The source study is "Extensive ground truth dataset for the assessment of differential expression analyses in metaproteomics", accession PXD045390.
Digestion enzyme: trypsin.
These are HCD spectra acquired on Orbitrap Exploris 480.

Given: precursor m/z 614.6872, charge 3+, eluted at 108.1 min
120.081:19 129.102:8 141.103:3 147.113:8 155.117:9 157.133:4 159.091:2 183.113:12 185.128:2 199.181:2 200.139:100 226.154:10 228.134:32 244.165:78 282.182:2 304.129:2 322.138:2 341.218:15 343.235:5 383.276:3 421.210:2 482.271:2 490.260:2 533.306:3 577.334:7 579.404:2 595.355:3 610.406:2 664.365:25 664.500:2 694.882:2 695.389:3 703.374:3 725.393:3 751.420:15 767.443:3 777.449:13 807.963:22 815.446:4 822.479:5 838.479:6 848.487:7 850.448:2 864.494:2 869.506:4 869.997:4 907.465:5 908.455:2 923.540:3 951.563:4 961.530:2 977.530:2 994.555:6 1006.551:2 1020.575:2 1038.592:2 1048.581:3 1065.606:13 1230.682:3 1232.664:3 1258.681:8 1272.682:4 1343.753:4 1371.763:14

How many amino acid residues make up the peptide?
Residues: 17.

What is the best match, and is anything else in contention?
NLLIRPDTAALSSFVPK
Confidence in the match: 0.99

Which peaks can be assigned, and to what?
m/z 120.081: immonium F
m/z 129.102: y1-18
m/z 147.113: y1
m/z 157.133: int AL-28
m/z 185.128: int AL
m/z 200.139: a2
m/z 226.154: y2-18
m/z 228.134: b2
m/z 244.165: y2
m/z 304.129: int SSF-18
m/z 322.138: int SSF
m/z 341.218: b3
m/z 343.235: y3
m/z 383.276: int LIR
m/z 421.210: int SSFV
m/z 482.271: int IRPD
m/z 533.306: b10^2
m/z 577.334: y5
m/z 610.406: b5
m/z 664.365: y6
m/z 694.882: y13^2
m/z 695.389: y13^2+i
m/z 751.420: y14^2
m/z 777.449: y7
m/z 807.963: y15^2
m/z 822.479: b7
m/z 848.487: y8
m/z 923.540: b8
m/z 977.530: b9-17
m/z 1020.575: y10
m/z 1048.581: b10-17
m/z 1065.606: b10
m/z 1232.664: y12

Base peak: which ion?
The peak at m/z 200.139 is a2: the first 2 residues (NL), charge 1+, minus CO.

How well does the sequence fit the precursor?
Theoretical m/z 614.6876; mass error -0.7 ppm.